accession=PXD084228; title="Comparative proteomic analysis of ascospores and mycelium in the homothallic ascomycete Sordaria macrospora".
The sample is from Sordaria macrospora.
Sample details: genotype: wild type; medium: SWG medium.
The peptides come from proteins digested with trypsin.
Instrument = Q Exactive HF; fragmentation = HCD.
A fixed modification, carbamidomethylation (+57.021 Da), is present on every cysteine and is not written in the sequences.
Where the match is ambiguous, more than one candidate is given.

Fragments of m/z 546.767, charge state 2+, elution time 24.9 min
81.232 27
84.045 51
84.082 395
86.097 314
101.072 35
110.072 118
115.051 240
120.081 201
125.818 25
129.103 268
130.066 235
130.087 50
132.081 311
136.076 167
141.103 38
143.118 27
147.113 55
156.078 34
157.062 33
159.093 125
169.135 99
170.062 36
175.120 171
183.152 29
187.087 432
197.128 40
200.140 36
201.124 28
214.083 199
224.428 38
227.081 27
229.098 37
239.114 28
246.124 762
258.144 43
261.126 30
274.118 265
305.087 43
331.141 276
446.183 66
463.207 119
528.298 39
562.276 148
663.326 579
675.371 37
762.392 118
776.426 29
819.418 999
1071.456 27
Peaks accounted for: 84.045: immonium Q-17; 101.072: immonium Q; 159.093: immonium W; 175.120: y1; 201.124: internal VT; 246.124: a2; 258.144: internal GVT; 274.118: b2; 331.141: b3; 446.183: y3-17; 463.207: y3; 562.276: y4; 663.326: y5; 762.392: y6; 819.418: y7
Best candidate: SWGVTVCQR
Probability correct: 0.99
Also possible: n/a
Modifications: only the fixed ones; Molecular formula: C46H73N15O14S; Calculated mass: 1091.5182 Da; Matched intensity: 50%; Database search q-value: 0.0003; Source protein: IMP-specific 5'-nucleotidase 1 (SMACR_05391, A0A8S8ZNF0); Protein positions: 358-366; Organism: Sordaria macrospora; Precursor neutral mass: 1091.519 Da; Residues the ladder does not order: S1-W2, C7-Q8